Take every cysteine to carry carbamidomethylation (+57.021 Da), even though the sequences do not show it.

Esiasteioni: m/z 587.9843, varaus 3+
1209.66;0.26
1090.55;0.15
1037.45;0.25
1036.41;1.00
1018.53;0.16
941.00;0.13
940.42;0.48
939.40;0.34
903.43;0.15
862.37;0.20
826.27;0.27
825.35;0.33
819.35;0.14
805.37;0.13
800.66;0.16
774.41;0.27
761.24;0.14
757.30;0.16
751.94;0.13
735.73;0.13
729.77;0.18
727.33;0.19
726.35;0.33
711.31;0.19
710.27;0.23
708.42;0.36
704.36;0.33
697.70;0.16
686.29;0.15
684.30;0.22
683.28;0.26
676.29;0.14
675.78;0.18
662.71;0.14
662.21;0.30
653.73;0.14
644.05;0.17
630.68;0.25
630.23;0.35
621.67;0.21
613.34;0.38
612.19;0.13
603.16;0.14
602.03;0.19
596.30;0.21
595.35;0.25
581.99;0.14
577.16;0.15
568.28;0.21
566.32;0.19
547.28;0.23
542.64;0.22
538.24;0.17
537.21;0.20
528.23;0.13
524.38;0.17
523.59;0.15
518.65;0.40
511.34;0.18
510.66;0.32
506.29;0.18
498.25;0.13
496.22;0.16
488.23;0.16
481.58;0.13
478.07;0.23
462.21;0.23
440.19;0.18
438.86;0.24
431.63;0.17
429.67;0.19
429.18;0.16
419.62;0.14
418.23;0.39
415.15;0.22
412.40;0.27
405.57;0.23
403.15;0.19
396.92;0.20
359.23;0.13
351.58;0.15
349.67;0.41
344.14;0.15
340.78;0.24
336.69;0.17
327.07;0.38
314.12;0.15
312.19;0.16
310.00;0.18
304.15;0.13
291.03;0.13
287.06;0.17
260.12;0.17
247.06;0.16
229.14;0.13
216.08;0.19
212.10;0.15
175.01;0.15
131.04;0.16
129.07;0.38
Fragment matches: y9 (1036.41) | y9^2 (518.65) | y4 (418.23) | y1-H2O (129.07) | b7-H2O (708.42) | y8 (939.40) | b7 (726.35) | y7 (825.35) | b8^2 (412.40) | y9 M+1 (1037.45) | y6 (710.27) | y5 (547.28) | b2 (216.08) | b7 M+1 (727.33) | y2 (260.12) | b3 (344.14) | b14^2 (751.94)
Potential peptides:
  SKKPTIAPNDYETGIK (prob. 0.95)
Modified residues: none
Calculated monoisotopic mass: 1760.9309 Da
Protein: KAP NTPase domain-containing protein (Tery_3770, Q10Y56)
Position in protein: 293-308
Protein's organism: Trichodesmium erythraeum
Precursor neutral mass: 1760.931 Da

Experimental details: Sample origin: Trichodesmium erythraeum IMS101. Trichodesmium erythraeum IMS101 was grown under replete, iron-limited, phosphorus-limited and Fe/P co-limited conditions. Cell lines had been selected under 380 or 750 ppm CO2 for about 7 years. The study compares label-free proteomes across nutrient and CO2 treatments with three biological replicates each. Sample conditions: strain: IMS101. The proteins underwent trypsin digestion. Note that the instrument was Orbitrap Fusion. The fragment scans are low resolution (about ±0.5 m/z).